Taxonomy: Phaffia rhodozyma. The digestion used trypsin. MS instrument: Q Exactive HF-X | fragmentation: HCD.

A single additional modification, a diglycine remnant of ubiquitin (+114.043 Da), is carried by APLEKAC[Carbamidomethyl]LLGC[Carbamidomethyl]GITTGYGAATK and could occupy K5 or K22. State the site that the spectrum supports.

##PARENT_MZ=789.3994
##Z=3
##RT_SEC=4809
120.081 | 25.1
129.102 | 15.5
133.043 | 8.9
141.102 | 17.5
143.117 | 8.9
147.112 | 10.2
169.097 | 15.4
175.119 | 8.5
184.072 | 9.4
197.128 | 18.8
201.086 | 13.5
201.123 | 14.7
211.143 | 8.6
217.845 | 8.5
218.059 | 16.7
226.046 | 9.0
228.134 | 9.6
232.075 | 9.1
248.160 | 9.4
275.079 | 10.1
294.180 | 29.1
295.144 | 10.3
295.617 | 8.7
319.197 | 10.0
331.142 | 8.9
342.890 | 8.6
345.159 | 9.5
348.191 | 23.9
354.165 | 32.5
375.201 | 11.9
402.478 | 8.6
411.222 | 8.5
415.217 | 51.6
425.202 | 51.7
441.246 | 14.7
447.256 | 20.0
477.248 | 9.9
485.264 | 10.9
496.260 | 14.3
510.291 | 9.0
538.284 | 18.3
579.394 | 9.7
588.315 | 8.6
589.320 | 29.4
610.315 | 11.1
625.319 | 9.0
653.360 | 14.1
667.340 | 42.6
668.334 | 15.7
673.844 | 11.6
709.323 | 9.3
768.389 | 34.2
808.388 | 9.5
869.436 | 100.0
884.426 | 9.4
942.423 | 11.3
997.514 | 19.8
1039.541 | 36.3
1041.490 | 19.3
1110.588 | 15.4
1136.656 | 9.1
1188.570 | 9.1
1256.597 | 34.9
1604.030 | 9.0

Modification site K5, peptide APLEK[GG]AC[Carbamidomethyl]LLGC[Carbamidomethyl]GITTGYGAATK. The modification must be on K5, not on K22, to fit y7 at 667.340, y9 at 869.436 and y11 at 1039.541.

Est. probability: 99%
Identified fragments: y1 (147.112) | y2 (248.160) | y3 (319.197) | y5 (447.256) | y6 (610.315) | y7 (667.340) | y8 (768.389) | y9 (869.436) | y11 (1039.541) | y13 (1256.597) | b2 (169.097) | b4 (411.222) | b5 (653.360) | b7 (884.426) | b8 (997.514) | b9 (1110.588) | y1-H2O (129.102) | a2 (141.102) | GC[Carbamidomethyl]G internal (275.079) | LGC[Carbamidomethyl] internal (331.142) | AC[Carbamidomethyl]L internal (345.159) | imm C(cam) (133.043)